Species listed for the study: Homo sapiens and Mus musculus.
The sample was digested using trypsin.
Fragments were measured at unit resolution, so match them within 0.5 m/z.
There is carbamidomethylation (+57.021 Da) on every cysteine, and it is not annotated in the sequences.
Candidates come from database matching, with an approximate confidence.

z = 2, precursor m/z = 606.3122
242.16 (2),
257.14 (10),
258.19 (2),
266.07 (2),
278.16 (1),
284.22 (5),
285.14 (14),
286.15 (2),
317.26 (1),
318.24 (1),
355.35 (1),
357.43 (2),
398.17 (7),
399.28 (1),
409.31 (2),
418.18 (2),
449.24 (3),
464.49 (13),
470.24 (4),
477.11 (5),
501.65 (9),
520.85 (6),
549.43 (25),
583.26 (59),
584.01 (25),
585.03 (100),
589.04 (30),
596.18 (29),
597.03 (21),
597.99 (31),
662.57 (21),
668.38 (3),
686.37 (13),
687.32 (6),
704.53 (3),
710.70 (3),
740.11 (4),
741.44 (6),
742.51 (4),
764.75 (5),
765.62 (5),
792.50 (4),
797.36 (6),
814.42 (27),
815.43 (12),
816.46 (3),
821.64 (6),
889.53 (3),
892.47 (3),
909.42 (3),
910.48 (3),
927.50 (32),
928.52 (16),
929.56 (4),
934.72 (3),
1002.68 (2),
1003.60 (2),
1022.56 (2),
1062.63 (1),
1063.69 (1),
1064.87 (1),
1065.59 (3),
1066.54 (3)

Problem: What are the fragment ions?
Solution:
284.22: y2
470.24: y3
686.37: y5
814.42: y6
927.50: y7
464.49: y7++
520.85: y8++
549.43: y9++
285.14: b3
398.17: b4
928.52: b8
1065.59: b9
668.38: y5-H2O
797.36: y6-NH3
909.42: y7-H2O
1022.56: y8-H2O
257.14: a3
399.28: b4 isotope
687.32: y5 isotope
815.43: y6 isotope
929.56: b8 isotope
1066.54: b9 isotope

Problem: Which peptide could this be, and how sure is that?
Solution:
* [+43.0058]-AGIIQDTWHK: 90%

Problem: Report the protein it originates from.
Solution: Ribosome-binding protein 1 (RRBP1, Q9P2E9, Homo sapiens), residues 678 to 687.

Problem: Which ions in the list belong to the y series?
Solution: y2, y3, y5, y6, y7, y8 and y9.